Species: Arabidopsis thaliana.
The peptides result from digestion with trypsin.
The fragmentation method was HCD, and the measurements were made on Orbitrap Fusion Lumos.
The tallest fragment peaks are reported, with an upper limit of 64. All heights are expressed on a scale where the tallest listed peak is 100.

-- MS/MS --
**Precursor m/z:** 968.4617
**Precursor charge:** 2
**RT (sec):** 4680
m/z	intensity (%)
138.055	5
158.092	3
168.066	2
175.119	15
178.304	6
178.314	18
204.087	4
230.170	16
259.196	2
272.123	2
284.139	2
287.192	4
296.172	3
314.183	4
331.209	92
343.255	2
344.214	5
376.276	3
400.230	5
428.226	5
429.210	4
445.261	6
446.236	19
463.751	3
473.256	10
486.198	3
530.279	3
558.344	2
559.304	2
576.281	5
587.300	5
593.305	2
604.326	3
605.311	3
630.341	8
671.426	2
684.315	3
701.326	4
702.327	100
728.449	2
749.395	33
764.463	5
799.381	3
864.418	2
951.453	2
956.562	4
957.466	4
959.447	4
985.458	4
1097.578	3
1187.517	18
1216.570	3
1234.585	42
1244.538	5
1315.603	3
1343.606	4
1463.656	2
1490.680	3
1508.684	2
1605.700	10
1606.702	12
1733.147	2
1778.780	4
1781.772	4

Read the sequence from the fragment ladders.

The 2+ precursor at m/z 968.4617 corresponds to a neutral mass of 1934.909 Da.

For the y series, read from the C-terminus and start from water plus a proton (19.018):
y1 175.119: +156.101 = R
y(n) 331.209: +156.090 = a gap that may be R, or G + V (this step gives no order)
y(n) 446.236: +115.027 = possibly D
y(n) 593.305: +147.069 = F
y(n) 749.395: +156.090 = a gap that may be R, or G + V (this step gives no order)
y(n) 864.418: +115.023 = D
y(n) 951.453: +87.035 = S
y(n) 1234.585: +283.132 = a gap that may be P + W (this step gives no order)
y(n) 1463.656: +229.071 = a gap that may be D + N (this step gives no order)
MH+ - last y ion: 472.26 = a gap that may be D + Q, or E + N, or G + W, after taking off the terminal +229.16 (this step gives no order)

b series | from N-terminus | start H+ (1.007):
b1 287.192: +286.185 = G with the terminal +229.16
b2 344.214: +57.022 = G
b3 473.256: +129.042 = E
b4 530.279: +57.023 = G
b5 587.300: +57.021 = G
b6 702.327: +115.027 = D
b7 799.381: +97.054 = P
b8 985.458: +186.077 = W
b10 1187.517: +202.059 = a gap that may be A + M, or D + S (this step gives no order)
b11 1244.538: +57.021 = G
b12 1343.606: +99.068 = V
b13 1490.680: +147.074 = F
b14 1605.700: +115.020 = possibly D
Delta mass, final b ion to full peptide (MH+ minus water): 312.21 = possibly R + R

Sequence with mass gaps: [+229.1629]-GGEGGDPWSDGVF[gap 115.020][gap 156.090]R.

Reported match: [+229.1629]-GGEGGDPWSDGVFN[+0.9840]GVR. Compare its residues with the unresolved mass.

- N[+0.9840]: calculated 115.027, observed 115.020
- GV: calculated 156.090, observed 156.090
The peptide's calculated mass is 1934.896 Da.

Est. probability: 99%
Matched peaks:
175.119,y1
331.209,y3
446.236,y4
593.305,y5
749.395,y7
864.418,y8
951.453,y9
1234.585,y11
1463.656,y14
287.192,b1
344.214,b2
473.256,b3
530.279,b4
587.300,b5
702.327,b6
799.381,b7
985.458,b8
1187.517,b10
1244.538,b11
1343.606,b12
1490.680,b13
1605.700,b14
158.092,y1-NH3
314.183,y3-NH3
428.226,y4-H2O
429.210,y4-NH3
576.281,y5-NH3
1216.570,y11-H2O
684.315,b6-H2O
259.196,a1
445.261,a3
559.304,a5
957.466,a8
959.447,parent-H2O++
272.123,internal-DGV
284.139,internal-PW
486.198,internal-DPWS
230.170,tag ion
1606.702,b14 isotope